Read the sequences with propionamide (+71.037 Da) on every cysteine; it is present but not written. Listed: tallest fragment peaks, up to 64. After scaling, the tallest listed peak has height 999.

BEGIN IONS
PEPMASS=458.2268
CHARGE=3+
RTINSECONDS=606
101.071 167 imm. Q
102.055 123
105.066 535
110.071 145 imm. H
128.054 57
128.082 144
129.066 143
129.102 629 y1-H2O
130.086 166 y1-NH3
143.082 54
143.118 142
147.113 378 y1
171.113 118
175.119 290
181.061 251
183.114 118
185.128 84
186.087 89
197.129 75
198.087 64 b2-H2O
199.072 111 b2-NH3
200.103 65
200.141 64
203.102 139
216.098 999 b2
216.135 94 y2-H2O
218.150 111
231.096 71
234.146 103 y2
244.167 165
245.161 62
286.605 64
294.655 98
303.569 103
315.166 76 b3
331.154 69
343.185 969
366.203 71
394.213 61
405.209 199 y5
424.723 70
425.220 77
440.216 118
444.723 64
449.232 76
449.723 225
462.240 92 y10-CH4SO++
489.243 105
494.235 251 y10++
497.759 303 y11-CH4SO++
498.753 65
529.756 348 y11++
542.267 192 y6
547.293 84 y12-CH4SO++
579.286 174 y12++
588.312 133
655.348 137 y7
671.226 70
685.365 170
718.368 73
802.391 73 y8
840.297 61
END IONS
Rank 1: SQVAGQM[Oxidation]LHGGGSK 99%
PTMs: oxidation on M7 | Formula: C55H93N19O20S | Theoretical neutral mass: 1371.6565 Da | Precursor error: +1.5 ppm | Intensity explained: 46% | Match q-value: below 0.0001 | From protein: Carnitine O-acetyltransferase (CRAT, Q08DN5) | Residues: 302-315 | Protein's organism: Bos taurus | Observed mass: 1371.659 Da

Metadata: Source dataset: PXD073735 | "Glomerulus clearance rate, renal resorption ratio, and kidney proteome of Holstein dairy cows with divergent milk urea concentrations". Sample source (organism): Bos taurus. Sample conditions: strain: German Holstein; material: kidney cortex and medulla; medium: total mixed ration, 15% crude protein. For digestion, trypsin was used. Run on Q Exactive HF.